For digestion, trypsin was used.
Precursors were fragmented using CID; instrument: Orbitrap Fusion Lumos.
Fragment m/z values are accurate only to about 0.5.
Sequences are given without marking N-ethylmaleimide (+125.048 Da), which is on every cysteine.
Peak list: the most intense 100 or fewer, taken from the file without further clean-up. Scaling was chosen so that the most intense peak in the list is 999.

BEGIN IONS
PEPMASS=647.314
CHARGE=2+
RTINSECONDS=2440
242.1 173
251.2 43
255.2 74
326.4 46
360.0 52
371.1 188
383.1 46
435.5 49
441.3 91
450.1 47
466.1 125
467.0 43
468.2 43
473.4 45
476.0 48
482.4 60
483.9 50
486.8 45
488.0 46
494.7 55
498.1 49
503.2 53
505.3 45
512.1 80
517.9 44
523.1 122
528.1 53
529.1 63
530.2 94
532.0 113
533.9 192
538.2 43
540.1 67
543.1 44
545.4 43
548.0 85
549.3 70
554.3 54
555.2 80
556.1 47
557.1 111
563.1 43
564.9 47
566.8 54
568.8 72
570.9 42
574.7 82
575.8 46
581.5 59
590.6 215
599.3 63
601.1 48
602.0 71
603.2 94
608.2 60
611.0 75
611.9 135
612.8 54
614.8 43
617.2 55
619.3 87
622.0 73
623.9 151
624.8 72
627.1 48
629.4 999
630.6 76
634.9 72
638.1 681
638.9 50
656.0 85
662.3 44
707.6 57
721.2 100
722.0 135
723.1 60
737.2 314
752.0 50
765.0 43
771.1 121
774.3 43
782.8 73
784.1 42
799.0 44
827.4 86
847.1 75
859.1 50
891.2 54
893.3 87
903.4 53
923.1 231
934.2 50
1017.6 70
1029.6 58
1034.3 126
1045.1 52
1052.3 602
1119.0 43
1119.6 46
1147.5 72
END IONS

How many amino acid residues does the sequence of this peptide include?
Its length is 10 residues.

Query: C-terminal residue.
R (arginine).

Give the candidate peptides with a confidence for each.
LQEWVDYANR (confidence 0.99)

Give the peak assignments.
242.1 (b2+) | 360.0 (y3+) | 371.1 (b3+) | 523.1 (y4+) | 529.1 (a4+) | 540.1 (b4-NH3+) | 557.1 (b4+) | 590.6 (y9++) | 737.2 (y6+) | 771.1 (b6+) | 1034.3 (y8-H2O+) | 1052.3 (y8+)

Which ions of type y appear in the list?
y3, y4, y6, y8 and y9.

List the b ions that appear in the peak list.
b2, b3, b4 and b6.